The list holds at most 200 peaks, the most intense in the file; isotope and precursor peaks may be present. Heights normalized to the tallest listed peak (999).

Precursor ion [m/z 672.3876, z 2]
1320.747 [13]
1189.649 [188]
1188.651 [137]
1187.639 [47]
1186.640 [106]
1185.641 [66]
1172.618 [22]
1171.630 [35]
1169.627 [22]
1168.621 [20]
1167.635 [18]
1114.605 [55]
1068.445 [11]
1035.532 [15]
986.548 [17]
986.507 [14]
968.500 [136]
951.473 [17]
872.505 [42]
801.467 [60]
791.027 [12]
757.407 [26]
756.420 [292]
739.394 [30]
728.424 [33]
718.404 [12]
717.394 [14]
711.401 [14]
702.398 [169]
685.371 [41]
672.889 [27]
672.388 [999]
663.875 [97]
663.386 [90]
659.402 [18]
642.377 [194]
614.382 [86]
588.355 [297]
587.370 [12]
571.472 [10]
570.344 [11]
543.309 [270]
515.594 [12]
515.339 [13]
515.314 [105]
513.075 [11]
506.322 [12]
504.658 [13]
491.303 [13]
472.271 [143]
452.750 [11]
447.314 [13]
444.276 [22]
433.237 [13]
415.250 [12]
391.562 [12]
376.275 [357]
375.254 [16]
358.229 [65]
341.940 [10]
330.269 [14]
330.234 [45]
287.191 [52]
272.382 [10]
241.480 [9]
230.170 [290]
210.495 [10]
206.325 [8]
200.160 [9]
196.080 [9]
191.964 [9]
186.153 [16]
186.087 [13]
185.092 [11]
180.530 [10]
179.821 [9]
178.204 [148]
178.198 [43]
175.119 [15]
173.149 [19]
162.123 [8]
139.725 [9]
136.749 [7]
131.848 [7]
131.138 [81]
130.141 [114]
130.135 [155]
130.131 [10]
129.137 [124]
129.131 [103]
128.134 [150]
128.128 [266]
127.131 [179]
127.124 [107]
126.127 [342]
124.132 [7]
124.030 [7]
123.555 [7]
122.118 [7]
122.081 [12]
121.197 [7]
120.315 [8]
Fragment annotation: 376.275: y1 +K(tmt), 491.303: y2 +D, 588.355: y3 +P, 702.398: y4 +N, 801.467: y5 +V, 872.505: y6 +A, 986.548: y7 +N, 287.191: b1 +(tmt)-G, 358.229: b2 +A, 472.271: b3 +N, 543.309: b4 +A, 642.377: b5 +V, 756.420: b6 +N, 968.500: b8 +PD, 570.344: y3-H2O, 685.371: y4-NH3, 739.394: b6-NH3, 951.473: b8-NH3, 330.234: a2, 444.276: a3, 515.314: a4, 614.382: a5, 728.424: a6, 663.386: precursor-H2O++, 663.875: precursor-NH3++, 672.388: precursor++, 186.087: internal AN, 230.170: intact tag, 126.127: reporter, 127.124: reporter, 127.131: reporter, 128.128: reporter, 128.134: reporter, 129.131: reporter, 129.137: reporter, 130.131: reporter, 130.135: reporter, 130.141: reporter, 131.138: reporter, 672.889: precursor++ isotope
Proposed peptide: (tmt)-GANAVNPDK(tmt) - 0.99
PTMs: a TMT 6/10/11-plex tag on the N-terminus and a TMT 6/10/11-plex tag on K9 | Molecular formula: C52[13C]8H100N14[15N]2O18 | Monoisotopic mass: 1342.7611 Da | Precursor error: -0.3 ppm | Explained intensity: 79% | Bonds covered: 8 of 8 | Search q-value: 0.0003 | Protein: Multifunctional procollagen lysine hydroxylase and glycosyltransferase LH3 (Plod3, Q9R0E1) | Species: Mus musculus | Order not fixed by the main ion series: none

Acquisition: Derived from Mus musculus. Recorded for this sample: run type: fraction series; material: liver; genotype: Hlcs floxed; time: 24 h fasted; tmt mix: eGFP-injected control and iCre-injected Hlcs liver knockout; fraction: 15. Protease for the digest: trypsin. MS2 spectra: HCD, acquired on Orbitrap Fusion Lumos.